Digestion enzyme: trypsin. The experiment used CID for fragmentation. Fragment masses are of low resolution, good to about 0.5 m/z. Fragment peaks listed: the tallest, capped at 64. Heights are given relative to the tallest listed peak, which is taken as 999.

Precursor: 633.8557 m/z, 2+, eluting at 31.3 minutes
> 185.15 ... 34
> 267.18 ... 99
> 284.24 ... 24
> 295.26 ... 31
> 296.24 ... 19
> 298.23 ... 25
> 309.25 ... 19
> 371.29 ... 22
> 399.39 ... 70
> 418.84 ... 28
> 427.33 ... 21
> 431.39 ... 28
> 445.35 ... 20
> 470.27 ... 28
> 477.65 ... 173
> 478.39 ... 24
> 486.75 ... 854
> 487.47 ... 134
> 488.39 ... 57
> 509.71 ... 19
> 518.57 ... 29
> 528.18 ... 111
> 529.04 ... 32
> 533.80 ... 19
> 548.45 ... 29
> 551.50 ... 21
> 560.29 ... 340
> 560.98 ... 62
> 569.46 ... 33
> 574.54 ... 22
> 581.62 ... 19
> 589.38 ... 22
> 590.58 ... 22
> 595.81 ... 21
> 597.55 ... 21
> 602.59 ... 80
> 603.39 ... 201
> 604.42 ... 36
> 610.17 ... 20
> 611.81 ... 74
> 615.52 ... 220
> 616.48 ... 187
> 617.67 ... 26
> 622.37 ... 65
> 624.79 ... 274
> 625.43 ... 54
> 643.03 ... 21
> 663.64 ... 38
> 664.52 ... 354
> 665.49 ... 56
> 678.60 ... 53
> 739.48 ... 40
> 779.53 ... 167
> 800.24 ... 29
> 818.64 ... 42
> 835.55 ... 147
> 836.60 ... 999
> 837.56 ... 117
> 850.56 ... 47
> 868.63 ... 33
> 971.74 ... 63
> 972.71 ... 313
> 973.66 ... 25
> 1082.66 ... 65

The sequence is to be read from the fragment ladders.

At charge 2+, a precursor m/z of 633.8557 gives a neutral mass of 1265.697 Da.

With water plus a proton (19.018) as the starting point, the y ladder from the C-terminus reads:
y? 185.15: +166.13 = a gap, left open
y? 298.23: +113.08 = L/I
y? 399.39: +101.16 = T
y? 664.52: +265.13 = a gap that fits H + K/Q (order open)
y? 779.53: +115.01 = D
y? 836.60: +57.07 = G
y? 972.71: +136.11 = a gap, left open
Last y ion to whole peptide (MH+): 293.99 = a gap that fits F + F, or F + M(+15.99), or M + Y, or M(+15.99) + M(+15.99) (order open)

From the N-terminus, the b series, with one proton (1.007) as its origin:
b2 295.26: +294.25 = a gap that fits F + F, or F + M(+15.99), or M + Y, or M(+15.99) + M(+15.99) (order open)
b? 431.39: +136.13 = a gap, left open
b? 488.39: +57.00 = G
b? 603.39: +115.00 = D
b? 739.48: +136.09 = a gap, left open
b? 868.63: +129.15 = E
b? 1082.66: +214.03 = a gap that fits D + V, or L/I + T (order open)
The gap from the last b ion to the whole peptide (MH+, less water) is 166.03, which corresponds to a gap, left open

Result: <294.25><136.13>GD<136.09>ETL<166.13>, incomplete where a mass is shown. L is written for L/I.

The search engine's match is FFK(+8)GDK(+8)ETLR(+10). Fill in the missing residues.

Gap 294.25 -> FF (294.137)
Gap 136.13 -> K(+8) (136.109)
Gap 136.09 -> K(+8) (136.109)
Gap 166.13 -> R(+10) (166.109)
Its calculated mass is 1265.698 Da, and the precursor gives 1265.697.

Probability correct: 0.99
Assigned peaks:
185.15 y1
267.18 a2
295.26 b2
298.23 y2
399.39 y3
418.84 y7^2
431.39 b3
470.27 b4-H2O
486.75 y8^2
488.39 b4
560.29 y9^2
603.39 b5
604.42 b5 M+1
624.79 p-H2O^2
664.52 y5
665.49 y5 M+1
739.48 b6
779.53 y6
818.64 y7-H2O
836.60 y7
837.56 y7 M+1
850.56 b7-H2O
868.63 b7
972.71 y8
973.66 y8 M+1
1082.66 b9